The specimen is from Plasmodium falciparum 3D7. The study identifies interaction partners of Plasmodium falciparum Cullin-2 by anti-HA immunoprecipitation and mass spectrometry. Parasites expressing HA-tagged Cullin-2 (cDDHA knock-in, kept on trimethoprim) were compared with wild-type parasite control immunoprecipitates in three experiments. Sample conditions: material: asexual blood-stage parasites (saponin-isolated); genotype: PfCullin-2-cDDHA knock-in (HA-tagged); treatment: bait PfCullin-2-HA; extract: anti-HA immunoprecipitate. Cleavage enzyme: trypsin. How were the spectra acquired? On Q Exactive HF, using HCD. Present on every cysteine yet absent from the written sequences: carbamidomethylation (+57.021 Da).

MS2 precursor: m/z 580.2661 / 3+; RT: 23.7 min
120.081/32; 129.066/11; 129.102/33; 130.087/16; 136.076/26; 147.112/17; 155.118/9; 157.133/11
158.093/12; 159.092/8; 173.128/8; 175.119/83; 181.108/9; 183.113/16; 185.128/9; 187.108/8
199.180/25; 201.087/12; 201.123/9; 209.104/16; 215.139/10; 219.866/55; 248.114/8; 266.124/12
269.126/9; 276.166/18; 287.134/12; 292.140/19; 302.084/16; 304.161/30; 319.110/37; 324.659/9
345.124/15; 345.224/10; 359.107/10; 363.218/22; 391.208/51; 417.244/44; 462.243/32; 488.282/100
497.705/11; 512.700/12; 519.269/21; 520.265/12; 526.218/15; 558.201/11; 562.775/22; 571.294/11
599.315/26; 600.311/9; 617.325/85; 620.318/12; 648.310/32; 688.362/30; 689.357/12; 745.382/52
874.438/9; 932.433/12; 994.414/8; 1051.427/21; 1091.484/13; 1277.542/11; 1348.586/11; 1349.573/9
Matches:
1. (+26.02)-HESIEENEQEINNK (less likely)
Measured neutral mass: 1737.776 Da
Fragment ions: 129.102 (y1-H2O); 130.087 (y1-NH3); 147.112 (y1); 488.282 (y4); 497.705 (b8++); 599.315 (y5-H2O); 617.325 (y5); 745.382 (y6); 994.414 (b8)